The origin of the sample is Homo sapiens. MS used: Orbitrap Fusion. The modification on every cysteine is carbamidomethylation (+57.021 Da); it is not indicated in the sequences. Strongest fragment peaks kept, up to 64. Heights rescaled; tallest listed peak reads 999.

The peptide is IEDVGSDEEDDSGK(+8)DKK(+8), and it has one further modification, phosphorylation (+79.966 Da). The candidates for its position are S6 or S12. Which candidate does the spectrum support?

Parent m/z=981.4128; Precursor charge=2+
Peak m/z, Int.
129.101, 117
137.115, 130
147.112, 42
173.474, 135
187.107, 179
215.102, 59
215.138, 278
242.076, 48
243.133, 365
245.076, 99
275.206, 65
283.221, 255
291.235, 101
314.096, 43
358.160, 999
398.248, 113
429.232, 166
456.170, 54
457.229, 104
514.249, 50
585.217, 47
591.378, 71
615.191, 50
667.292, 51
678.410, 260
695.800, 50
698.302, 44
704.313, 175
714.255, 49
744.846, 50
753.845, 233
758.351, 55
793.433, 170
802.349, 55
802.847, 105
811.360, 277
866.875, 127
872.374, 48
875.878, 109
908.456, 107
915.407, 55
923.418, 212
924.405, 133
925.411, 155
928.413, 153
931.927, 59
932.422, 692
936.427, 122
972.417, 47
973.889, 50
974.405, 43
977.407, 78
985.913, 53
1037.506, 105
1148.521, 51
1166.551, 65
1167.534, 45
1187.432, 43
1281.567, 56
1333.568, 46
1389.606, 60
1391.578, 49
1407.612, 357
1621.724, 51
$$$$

The modification must be on S6, not on S12, to fit y6 at 678.410, y7 at 793.433 and y8 at 908.456. Modified at S6: IEDVGS(ph)DEEDDSGK(+8)DKK(+8).

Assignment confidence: 99%
Peak labels: y1-H2O at 137.115, internal DV-CO at 187.107, internal DV at 215.102, a2 at 215.138, b2 at 243.133, internal ED at 245.076, y2 at 283.221, b3 at 358.160, y3 at 398.248, a4 at 429.232, b4 at 457.229, b5 at 514.249, y5 at 591.378, y6 at 678.410, b7-H3PO4 at 698.302, y13-H3PO4 2+ at 704.313, y14-H3PO4 2+ at 753.845, y7 at 793.433, y15-H3PO4 2+ at 811.360, y16-H3PO4 2+ at 875.878, y8 at 908.456, precursor-H3PO4 2+ at 932.422, y9 at 1037.506, y10 at 1166.551, y11 at 1281.567, y13-H3PO4 at 1407.612, y15-H3PO4 at 1621.724